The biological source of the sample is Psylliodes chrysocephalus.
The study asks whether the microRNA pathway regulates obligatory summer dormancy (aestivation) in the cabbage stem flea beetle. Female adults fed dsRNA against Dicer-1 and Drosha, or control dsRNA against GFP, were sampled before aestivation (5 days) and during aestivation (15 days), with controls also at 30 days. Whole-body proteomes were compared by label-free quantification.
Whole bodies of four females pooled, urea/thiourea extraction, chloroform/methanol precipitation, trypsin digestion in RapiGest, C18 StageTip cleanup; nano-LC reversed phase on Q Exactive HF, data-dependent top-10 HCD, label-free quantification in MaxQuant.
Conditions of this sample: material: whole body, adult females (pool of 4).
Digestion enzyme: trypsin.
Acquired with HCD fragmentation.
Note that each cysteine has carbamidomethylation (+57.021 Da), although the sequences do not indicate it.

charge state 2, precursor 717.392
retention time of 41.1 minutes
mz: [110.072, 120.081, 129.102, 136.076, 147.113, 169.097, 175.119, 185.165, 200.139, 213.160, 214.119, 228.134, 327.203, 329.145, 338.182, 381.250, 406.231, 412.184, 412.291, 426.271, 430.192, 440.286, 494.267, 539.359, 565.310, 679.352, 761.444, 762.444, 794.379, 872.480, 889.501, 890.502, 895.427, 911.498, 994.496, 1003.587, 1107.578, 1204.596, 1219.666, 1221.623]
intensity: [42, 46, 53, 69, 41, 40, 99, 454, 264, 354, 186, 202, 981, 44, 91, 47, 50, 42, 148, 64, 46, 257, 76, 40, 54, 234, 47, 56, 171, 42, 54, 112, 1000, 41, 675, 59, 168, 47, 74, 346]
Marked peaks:
mz,ion
175.12,y1 +R
338.18,y2 +Y
565.31,y5 +AGV
679.35,y6 +N
794.38,y7 +D
895.43,y8 +T
994.50,y9 +V
1107.58,y10 +L
1221.62,y11 +N
213.16,b2 +IV
327.20,b3 +N
440.29,b4 +L
539.36,b5 +V
1204.60,y11-NH3
185.17,a2
412.29,a4
200.14,int. NL-CO
214.12,int. VN
228.13,int. NL
426.27,int. VNLV
430.19,int. VTDN
136.08,immonium Y
Potential peptides:
1) IVNLVTDNAGVYR (99%)
Modified residues: none
Elemental formula: C63H104N18O20
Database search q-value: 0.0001
Organism: Psylliodes chrysocephalus
Residues whose order the peaks leave open: I1-V2, A9-V11